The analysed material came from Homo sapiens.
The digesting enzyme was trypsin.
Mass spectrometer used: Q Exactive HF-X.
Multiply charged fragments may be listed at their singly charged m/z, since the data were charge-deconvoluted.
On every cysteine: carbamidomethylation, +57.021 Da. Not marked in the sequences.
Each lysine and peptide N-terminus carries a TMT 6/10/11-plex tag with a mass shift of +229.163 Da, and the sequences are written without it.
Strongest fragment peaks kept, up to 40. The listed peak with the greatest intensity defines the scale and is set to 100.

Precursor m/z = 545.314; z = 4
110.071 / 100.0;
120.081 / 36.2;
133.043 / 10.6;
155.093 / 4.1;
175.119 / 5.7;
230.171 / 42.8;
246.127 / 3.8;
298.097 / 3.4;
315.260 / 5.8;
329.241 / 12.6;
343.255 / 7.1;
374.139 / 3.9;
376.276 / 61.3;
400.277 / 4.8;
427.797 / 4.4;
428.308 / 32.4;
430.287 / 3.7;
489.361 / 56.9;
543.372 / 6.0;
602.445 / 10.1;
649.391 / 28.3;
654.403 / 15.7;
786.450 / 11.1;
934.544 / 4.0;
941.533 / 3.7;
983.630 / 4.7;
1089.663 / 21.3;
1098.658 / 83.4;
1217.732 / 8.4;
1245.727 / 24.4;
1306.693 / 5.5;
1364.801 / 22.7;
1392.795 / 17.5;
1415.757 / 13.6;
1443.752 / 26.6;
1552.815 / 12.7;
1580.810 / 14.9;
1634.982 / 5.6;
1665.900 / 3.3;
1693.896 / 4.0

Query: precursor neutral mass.
Subtract 1.00728 from the m/z and multiply the result by 4: 2177.227 Da.

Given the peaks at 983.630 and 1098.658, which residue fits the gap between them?
Peak-to-peak difference 115.028; matches aspartate (D), residue mass 115.027.

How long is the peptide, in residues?
12 amino acid residues.

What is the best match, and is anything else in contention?
#1 IGPKEDFFHCLK | 99%

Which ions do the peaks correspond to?
376.276 y(1); 489.361 y(2); 649.391 y(3); 786.450 y(4); 343.255 b(1); 400.277 b(2); 427.797 b(4)(2+); 983.630 b(5); 1098.658 b(6); 1245.727 b(7); 1392.795 b(8); 315.260 a(1); 1217.732 a(7); 1364.801 a(8); 298.097 int. HC; 110.071 imm. H; 120.081 imm. F; 133.043 imm. C(cam); 230.171 tag ion

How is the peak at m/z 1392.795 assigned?
m/z 1392.795 is labelled b(8), which refers to the first 8 residues (IGPKEDFF), charge 1+.